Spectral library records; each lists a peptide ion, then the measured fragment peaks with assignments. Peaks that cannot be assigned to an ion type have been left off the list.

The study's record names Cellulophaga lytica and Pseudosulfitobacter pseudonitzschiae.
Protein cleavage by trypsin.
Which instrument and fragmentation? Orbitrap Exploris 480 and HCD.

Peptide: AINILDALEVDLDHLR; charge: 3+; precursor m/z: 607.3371
157.13	1000 "a2"
185.13	402 "b2"
200.14	703 "IN-28 internal"
228.13	267 "IN internal"
299.17	572 "b3"
300.15	284 "LDA internal"
425.26	241 "y3"
653.37	332 "y5"
704.88	371 "y12^2"
768.40	370 "y6"
867.47	593 "y7"
996.51	717 "y8"
1109.61	381 "y9"
1295.65	334 "y11"
Conf.: 99%

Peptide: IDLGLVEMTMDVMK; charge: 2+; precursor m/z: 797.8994
129.10	68 "y1-18"
147.11	108 "y1"
171.11	62 "LG internal"
201.12	169 "a2"
229.12	400 "b2"
270.18	40 "GLV internal"
278.15	108 "y2"
284.20	139 "LGL internal"
286.14	297 "DLG internal"
342.20	87 "b3"
348.12	50 "TMD internal"
371.23	136 "a4"
377.22	81 "y3"
381.22	71 "b4-18"
399.22	612 "b4"
461.20	36 "VEMT internal"
479.16	47 "MTMD internal"
484.31	176 "a5"
492.24	145 "y4"
512.31	141 "b5"
583.38	39 "a6"
611.38	39 "b6"
623.29	125 "y5"
724.34	238 "y6"
855.38	361 "y7"
966.41	106 "y8-18"
984.42	943 "y8"
1083.49	1000 "y9"
1196.57	199 "y10"
1253.59	467 "y11"
1366.69	84 "y12"
1481.71	77 "y13"
Conf.: 99%

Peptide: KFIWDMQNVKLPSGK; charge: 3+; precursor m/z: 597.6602
101.07	49 "Q immonium"
101.11	76 "a1"
104.05	110 "M immonium"
120.08	62 "F immonium"
129.10	1000 "y1-18"
130.09	53 "y1-17"
147.11	121 "y1"
159.09	208 "W immonium"
187.11	44 "y2-17"
204.13	103 "y2"
233.16	131 "FI-28 internal"
258.16	49 "b2-18"
259.14	75 "b2-17"
261.16	65 "FI internal"
272.18	55 "IW-28 internal"
276.17	98 "b2"
291.17	81 "y3"
300.17	51 "IW internal"
302.12	62 "WD internal"
370.21	63 "y4-18"
371.25	73 "b3-18"
388.22	651 "y4"
389.25	107 "b3"
415.20	100 "IWD internal"
455.30	48 "NVKL internal"
483.29	60 "y5-18"
501.30	262 "y5"
551.31	144 "y10^2"
562.27	45 "FIWD internal"
575.34	55 "b4"
591.99	144 "precursor-17^3"
608.82	136 "y11^2"
629.40	338 "y6"
690.36	165 "b5"
693.35	159 "y12-17^2"
701.86	478 "y12^2"
728.48	94 "y7"
758.40	351 "y13^2"
803.39	117 "b6-18"
821.40	114 "b6"
823.42	92 "y14-17^2"
831.94	224 "y14^2"
842.51	198 "y8"
949.47	73 "b7"
970.58	101 "y9"
1063.51	97 "b8"
1101.61	87 "y10"
1162.57	84 "b9"
1216.63	177 "y11"
1402.72	52 "y12"
Conf.: 99%

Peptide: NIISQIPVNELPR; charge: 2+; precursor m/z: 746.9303
101.07	32 "Q immonium"
169.13	76 "PV-28 internal"
183.11	19 "IS-18 internal"
197.13	69 "PV internal"
200.14	379 "a2"
201.12	24 "IS internal"
216.10	34 "SQ internal"
228.13	346 "b2"
272.17	51 "y2"
311.17	41 "PVN internal"
329.18	72 "ISQ internal"
341.22	163 "b3"
385.26	39 "y3"
410.24	21 "b4-18"
412.74	22 "y7^2"
428.25	33 "b4"
442.27	21 "IISQ internal"
538.30	46 "b5-18"
539.29	27 "b5-17"
556.31	63 "b5"
628.35	28 "y5"
652.37	17 "b6-17"
669.39	58 "b6"
727.41	15 "y6"
807.43	20 "y7-17"
824.46	1000 "y7"
937.55	193 "y8"
1048.59	18 "y9-17"
1065.60	111 "y9"
1135.61	24 "y10-17"
1152.64	464 "y10"
1265.72	213 "y11"
Conf.: 99%